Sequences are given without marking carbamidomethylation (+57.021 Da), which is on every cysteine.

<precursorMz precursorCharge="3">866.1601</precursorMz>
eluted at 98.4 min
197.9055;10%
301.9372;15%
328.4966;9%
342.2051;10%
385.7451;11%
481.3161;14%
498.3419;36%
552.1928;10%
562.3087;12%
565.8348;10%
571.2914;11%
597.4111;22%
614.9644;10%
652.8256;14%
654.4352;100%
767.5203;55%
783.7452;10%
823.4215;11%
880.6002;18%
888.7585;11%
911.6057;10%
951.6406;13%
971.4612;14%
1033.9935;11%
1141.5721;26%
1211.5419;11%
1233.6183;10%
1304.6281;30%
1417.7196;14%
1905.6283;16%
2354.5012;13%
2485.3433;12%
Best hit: IRLPDDCTIGYIVEALLGVPLIR
ID confidence: strong, 90%
Elemental formula: C118H198N30O33S; Bond coverage: 10 of 22; Protein: Beta-1,3-N-acetylglucosaminyltransferase lunatic fringe (LFNG, Q8NES3); Position in protein: 285-307
Matched peaks: y4 = 498.3419 | y5 = 597.4111 | y6 = 654.4352 | y7 = 767.5203 | y8 = 880.6002 | y9 = 951.6406 | b8 = 971.4612 | b10 = 1141.5721 | b10(2+) = 571.2914 | b11 = 1304.6281 | b11(2+) = 652.8256 | b12 = 1417.7196 | b14(2+) = 823.4215 | y4-NH3 = 481.3161 | int. IVE = 342.2051

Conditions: The sample was taken from Homo sapiens. Conditions of this sample: strain: MDA-MB-231; material: conditioned medium (secretome); health: breast cancer; time: 48 h conditioning. Protease used: trypsin. For these measurements the instrument was Q Exactive HF.